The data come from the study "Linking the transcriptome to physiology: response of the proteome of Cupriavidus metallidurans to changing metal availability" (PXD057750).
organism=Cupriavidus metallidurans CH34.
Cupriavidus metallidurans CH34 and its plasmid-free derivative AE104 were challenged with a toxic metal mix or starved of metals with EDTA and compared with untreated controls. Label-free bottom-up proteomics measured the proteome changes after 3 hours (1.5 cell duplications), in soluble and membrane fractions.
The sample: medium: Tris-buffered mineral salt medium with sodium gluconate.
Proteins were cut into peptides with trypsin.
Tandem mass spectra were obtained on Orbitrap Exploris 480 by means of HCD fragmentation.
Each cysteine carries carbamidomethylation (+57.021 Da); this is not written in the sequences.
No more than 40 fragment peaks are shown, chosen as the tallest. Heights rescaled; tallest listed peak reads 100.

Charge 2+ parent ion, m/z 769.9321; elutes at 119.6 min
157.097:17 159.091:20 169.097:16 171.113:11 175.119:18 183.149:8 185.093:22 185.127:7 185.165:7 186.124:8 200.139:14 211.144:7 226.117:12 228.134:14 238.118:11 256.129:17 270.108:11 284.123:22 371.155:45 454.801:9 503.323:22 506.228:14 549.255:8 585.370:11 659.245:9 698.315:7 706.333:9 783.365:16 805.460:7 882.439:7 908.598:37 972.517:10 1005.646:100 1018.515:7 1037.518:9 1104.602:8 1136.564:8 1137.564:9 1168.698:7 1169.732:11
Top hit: SPADYPPLLPVTLR
Probability correct: 0.99
Modifications: none; Share of listed intensity explained: 63%; Bonds covered: 7 of 13; From protein: Large extracellular alpha-helicalprotein (Rmet_3531, Q1LHH3); Species: Cupriavidus metallidurans; Order not fixed by the main ion series: S1-P2, P7-L9, P10-L13
Peak identities:
157.097 17 a2
159.091 20 ?
169.097 16 internal PA
171.113 11 ?
175.119 18 y1
183.149 8 internal PL-CO
185.093 22 b2
185.127 7 ?
185.165 7 ?
186.124 8 ?
200.139 14 ?
211.144 7 internal PL
226.117 12 ?
228.134 14 a3
238.118 11 b3-H2O
256.129 17 b3
270.108 11 ?
284.123 22 internal PAD
371.155 45 b4
454.801 9 y8++
503.323 22 y9++
506.228 14 ?
549.255 8 ?
585.370 11 y5
659.245 9 ?
698.315 7 ?
706.333 9 ?
783.365 16 ?
805.460 7 ?
882.439 7 ?
908.598 37 y8
972.517 10 ?
1005.646 100 y9
1018.515 7 ?
1037.518 9 ?
1104.602 8 ?
1136.564 8 ?
1137.564 9 ?
1168.698 7 y10
1169.732 11 ?